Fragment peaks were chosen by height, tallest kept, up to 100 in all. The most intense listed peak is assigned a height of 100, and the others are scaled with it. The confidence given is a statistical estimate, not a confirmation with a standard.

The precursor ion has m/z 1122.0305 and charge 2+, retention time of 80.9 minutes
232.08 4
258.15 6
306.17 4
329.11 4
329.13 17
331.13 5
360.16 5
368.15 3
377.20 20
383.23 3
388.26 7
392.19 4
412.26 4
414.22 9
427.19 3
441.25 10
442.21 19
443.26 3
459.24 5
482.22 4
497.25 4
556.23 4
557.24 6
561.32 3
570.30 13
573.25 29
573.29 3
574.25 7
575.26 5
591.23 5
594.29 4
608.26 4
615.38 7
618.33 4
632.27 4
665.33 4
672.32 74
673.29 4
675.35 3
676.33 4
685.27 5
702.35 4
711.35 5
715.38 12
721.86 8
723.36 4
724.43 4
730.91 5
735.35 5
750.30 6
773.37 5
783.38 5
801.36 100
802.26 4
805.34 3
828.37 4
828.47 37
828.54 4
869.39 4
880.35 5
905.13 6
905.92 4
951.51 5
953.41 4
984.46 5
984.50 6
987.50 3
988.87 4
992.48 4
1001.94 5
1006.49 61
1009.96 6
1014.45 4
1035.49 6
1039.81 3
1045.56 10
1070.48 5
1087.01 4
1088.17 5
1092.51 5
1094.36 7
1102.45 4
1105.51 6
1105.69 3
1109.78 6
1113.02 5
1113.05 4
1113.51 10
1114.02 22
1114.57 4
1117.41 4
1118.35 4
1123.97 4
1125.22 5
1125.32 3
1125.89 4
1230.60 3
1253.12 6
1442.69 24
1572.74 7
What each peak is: b2 at 232.08, b3 at 329.13, int. MVE at 360.16, y3 at 377.20, a4 at 414.22, int. PLMV at 441.25, b4 at 442.21, int. PLMVE at 570.30, b5 at 573.25, y5 at 618.33, b6 at 672.32, y13²⁺ at 721.86, a7 at 773.37, b7 at 801.36, y7 at 828.47, y18²⁺ at 1006.49, b10 at 1070.48, precursor-H2O²⁺ at 1113.02, precursor-NH3²⁺ at 1113.51, precursor-NH3²⁺+i at 1114.02, y11 at 1230.60, y13 at 1442.69
Hits: {"C[+57.0215]APLMVEPDGETDPLQIAMR": "99%"}
PTMs: carbamidomethylation on C1; Molecular formula: C94H155N25O32S3; Precursor error: +1.4 ppm; Share of listed intensity explained: 57%; Bonds covered: 11 of 19; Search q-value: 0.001; Neutral mass: 2242.046 Da; Cleavage: one end was not made by the enzyme; Stretches of unproven order: C1-A2, P8-D9, E11-D13, P14-L15, Q16-I17, A18-R20

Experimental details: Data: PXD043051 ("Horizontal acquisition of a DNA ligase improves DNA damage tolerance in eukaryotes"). Organism(s): Adineta vaga. Protein digestion was performed with trypsin. Run on timsTOF Pro.